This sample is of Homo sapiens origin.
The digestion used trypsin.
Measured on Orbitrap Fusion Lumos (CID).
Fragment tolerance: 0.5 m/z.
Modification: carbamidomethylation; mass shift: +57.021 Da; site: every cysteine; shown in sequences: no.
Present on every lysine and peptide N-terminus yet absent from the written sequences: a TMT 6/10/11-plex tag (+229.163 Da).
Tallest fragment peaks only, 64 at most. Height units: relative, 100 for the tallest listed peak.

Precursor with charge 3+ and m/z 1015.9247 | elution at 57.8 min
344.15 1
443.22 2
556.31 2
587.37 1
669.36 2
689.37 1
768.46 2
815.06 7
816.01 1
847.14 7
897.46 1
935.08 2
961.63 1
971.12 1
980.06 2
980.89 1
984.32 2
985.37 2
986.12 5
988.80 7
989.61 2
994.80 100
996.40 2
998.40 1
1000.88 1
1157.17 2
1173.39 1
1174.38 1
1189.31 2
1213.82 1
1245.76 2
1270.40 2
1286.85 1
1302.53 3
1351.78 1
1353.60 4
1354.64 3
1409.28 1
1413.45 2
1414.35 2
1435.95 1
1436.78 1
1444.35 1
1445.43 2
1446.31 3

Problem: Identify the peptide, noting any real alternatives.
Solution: NVLIVEDIIDTGKTM(+15.99)QTLLSLVR
Reliability: 0.90
Close rivals: none

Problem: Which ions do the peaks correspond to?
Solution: y13++ = 847.14, b10 = 1353.60, y21++ = 1302.53, b10 M+1 = 1354.64, b3 = 556.31, y20++ = 1245.76

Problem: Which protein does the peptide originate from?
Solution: Hypoxanthine-guanine phosphoribosyltransferase (HPRT1, P00492), residues 129 to 151.

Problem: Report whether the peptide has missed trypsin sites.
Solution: It contains 1, located after K13.

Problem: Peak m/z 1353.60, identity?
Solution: The peak at m/z 1353.60 is assigned to b10, which represents the first 10 residues (NVLIVEDIID), charge 1+.